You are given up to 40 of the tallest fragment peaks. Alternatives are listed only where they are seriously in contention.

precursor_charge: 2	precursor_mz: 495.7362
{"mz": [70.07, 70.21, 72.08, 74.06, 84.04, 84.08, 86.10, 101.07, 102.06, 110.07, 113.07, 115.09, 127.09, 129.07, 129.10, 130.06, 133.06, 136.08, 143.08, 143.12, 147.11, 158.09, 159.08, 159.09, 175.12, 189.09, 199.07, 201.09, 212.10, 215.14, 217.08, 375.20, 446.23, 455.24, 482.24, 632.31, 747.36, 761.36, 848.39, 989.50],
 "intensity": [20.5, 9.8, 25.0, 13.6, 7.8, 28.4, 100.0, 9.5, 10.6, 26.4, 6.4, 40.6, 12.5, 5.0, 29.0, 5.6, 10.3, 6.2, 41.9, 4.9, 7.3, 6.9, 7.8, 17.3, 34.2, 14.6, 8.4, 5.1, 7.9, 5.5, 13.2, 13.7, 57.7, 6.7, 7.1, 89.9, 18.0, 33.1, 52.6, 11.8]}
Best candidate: AASEWAAER
Conf.: 0.99
Molecular formula: C42H63N13O15
Monoisotopic mass: 989.4567 Da
Mass error: +1.2 ppm
Explained intensity: 56%
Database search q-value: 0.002
From protein: 2-oxoisovalerate dehydrogenase subunit alpha (bkdA1, Q9I1M2)
Protein positions: 284-292
Specificity: one end was not made by the enzyme
Assigned peaks: 84.04 [immonium E-H2O] | 102.06 [immonium E] | 115.09 [a2] | 143.08 [b2] | 158.09 [y1-NH3] | 159.08 [int(AS)] | 159.09 [immonium W] | 175.12 [y1] | 189.09 [int(SE-CO)] | 199.07 [int(SE-H2O)] | 201.09 [int(AE)] | 212.10 [b3-H2O] | 217.08 [int(SE)] | 375.20 [y3] | 446.23 [y4] | 632.31 [y5] | 761.36 [y6] | 848.39 [y7]

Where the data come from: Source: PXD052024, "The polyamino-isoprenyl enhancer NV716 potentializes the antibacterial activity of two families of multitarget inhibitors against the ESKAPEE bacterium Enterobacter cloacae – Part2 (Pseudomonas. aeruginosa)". The biological source of the sample is Pseudomonas aeruginosa BWHPSA046. Recorded for this sample: strain: PAO1; material: total cell lysate; extract: streptavidin enrichment of desthiobiotin-clicked proteins. For digestion, trypsin was used. The spectra were recorded on Q Exactive Plus. These are deconvoluted peaks, so an ion of higher charge, the precursor included, can appear at its 1+ m/z.